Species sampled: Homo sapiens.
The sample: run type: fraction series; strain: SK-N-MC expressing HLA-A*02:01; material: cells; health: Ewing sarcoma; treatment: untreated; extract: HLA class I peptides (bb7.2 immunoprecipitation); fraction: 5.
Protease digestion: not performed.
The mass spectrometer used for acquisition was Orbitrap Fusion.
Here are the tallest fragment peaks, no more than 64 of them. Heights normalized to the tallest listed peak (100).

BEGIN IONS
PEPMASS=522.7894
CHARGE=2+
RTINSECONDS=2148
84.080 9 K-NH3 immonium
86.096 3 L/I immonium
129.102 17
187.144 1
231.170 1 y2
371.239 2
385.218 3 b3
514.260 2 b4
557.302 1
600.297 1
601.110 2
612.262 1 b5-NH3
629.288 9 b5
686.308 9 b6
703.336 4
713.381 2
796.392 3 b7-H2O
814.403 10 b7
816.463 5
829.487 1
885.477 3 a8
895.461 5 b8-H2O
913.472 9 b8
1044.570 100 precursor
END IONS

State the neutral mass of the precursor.
1043.564 Da, obtained as 2 × (m/z − 1.00728).

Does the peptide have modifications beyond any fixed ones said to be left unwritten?
Negative.

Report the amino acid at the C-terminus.
L/I (leucine or isoleucine).

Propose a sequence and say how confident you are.
RLDEDGKVL
Estimated probability: 99%
Competing matches: none in contention

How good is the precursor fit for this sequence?
Error +3.0 ppm vs. calculated m/z 522.7878.

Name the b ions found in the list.
b3, b4, b5, b6, b7 and b8.

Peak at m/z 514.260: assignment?
The ion b4 gives the peak at m/z 514.260; it corresponds to the first 4 residues (RLDE), charge 1+.

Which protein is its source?
Small G protein signaling modulator 3 (SGSM3, Q96HU1), residues 618 to 626.